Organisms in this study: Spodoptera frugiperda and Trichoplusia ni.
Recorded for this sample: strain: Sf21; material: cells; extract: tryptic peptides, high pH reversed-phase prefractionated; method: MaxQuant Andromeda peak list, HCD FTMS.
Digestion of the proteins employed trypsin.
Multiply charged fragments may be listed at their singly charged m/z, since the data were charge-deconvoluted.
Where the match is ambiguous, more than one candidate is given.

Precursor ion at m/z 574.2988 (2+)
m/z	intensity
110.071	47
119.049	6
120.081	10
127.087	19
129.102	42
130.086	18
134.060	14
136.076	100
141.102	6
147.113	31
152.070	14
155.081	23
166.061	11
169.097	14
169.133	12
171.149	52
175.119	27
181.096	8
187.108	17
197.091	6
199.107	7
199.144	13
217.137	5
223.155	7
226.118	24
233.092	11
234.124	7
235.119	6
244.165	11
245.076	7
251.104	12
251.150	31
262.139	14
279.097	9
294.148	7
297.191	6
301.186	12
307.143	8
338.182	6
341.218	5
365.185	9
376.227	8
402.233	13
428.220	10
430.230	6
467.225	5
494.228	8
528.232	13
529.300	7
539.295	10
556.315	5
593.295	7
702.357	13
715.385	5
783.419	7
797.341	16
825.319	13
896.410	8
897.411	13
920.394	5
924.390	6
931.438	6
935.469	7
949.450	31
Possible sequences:
1. VVGW(kyn)YHTGPK (prob. 90%)
Formula: C54H78N14O14 | Calculated monoisotopic mass: 1146.5822 Da | Error: +0.7 ppm | Matched intensity: 44% | Neutral mass: 1146.583 Da
Matched peaks:
m/z 110.071: imm H
m/z 129.102: y1-H2O
m/z 130.086: y1-NH3
m/z 136.076: imm Y
m/z 147.113: y1
m/z 171.149: a2
m/z 199.144: b2
m/z 244.165: y2
m/z 301.186: y3
m/z 402.233: y4
m/z 539.295: y5
m/z 702.357: y6
m/z 931.438: y8-H2O
m/z 949.450: y8